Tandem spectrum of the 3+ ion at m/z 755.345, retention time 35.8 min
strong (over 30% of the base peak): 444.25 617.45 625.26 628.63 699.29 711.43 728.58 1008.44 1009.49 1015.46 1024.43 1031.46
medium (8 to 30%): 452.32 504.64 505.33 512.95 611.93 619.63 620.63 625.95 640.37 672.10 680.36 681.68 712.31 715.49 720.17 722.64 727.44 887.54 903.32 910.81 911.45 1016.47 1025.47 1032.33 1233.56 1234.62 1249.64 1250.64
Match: DRTAPSAGM(+15.99)QPQPSLC(+57.02)SSAMR - likely; DRTAPSAGMQPQPSLC(+57.02)SSAM(+15.99)R - unlikely
Fragment annotation (best match): {"1008.44": "y(9)", "617.45": "y(11)++", "1031.46": "b(10)", "628.63": "b(12)++", "1009.49": "y(9) isotope", "699.29": "b(7)", "444.25": "b(4)", "711.43": "y(6)", "1233.56": "y(11)", "910.81": "y(17)++", "903.32": "b(9)", "452.32": "b(9)++", "681.68": "y(12)++", "911.45": "y(8)", "504.64": "y(9)++", "1234.62": "y(11) isotope", "1032.33": "b(10) isotope", "712.31": "y(6) isotope"}

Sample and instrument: Organisms in this study: Mus musculus and Rattus norvegicus. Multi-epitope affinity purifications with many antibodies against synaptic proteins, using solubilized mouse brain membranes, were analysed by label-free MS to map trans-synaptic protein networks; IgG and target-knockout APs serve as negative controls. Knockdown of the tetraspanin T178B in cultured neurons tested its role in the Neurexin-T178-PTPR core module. The sample: material: brain membrane fraction; genotype: NRX3 knockout; treatment: affinity purification with anti-NRX3; method: Orbitrap Elite, CID top10. Proteolysis was carried out with trypsin. The method of fragmentation was CID. Fragment m/z values are accurate only to about 0.5.